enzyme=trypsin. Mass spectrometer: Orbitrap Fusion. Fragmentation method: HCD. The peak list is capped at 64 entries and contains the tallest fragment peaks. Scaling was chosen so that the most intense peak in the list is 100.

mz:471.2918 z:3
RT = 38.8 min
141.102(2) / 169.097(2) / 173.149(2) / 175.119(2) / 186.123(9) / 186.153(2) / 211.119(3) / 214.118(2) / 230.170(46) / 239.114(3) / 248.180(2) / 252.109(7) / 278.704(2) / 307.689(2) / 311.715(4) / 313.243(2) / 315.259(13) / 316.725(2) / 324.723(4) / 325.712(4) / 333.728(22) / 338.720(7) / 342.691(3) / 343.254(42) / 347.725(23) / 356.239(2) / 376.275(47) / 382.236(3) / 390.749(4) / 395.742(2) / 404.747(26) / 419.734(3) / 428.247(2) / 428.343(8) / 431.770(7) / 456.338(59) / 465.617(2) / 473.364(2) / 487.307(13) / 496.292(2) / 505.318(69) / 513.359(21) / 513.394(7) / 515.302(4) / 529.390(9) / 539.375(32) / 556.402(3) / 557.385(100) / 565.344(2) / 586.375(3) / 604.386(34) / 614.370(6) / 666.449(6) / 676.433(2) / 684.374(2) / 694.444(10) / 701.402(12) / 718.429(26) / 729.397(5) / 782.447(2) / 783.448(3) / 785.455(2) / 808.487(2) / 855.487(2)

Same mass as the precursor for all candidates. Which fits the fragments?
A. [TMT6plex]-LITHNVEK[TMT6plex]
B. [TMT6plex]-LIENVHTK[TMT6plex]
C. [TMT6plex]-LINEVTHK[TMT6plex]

Selected: A, [TMT6plex]-LITHNVEK[TMT6plex]. A count of matched b and y ions gives 13 for A, 4 for B and 4 for C.

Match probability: 0.99
Assigned peaks: internal NV-CO (186.123); internal TH-CO (211.119); internal NV (214.118); tag ion (230.170); internal TH (239.114); internal HN (252.109); a1 (315.259); b4-H2O^2 (338.720); b1 (343.254); b4^2 (347.725); y1 (376.275); b5-H2O^2 (395.742); b5^2 (404.747); y5-NH3^2 (419.734); y5^2 (428.247); a2 (428.343); b2 (456.338); prec-NH3^3 (465.617); y2-H2O (487.307); y2 (505.318); a3 (529.390); b3-H2O (539.375); b3 (557.385); y3-H2O (586.375); y3 (604.386); a4 (666.449); b4-H2O (676.433); b4 (694.444); y4-NH3 (701.402); y4 (718.429); b5 (808.487); y5 (855.487)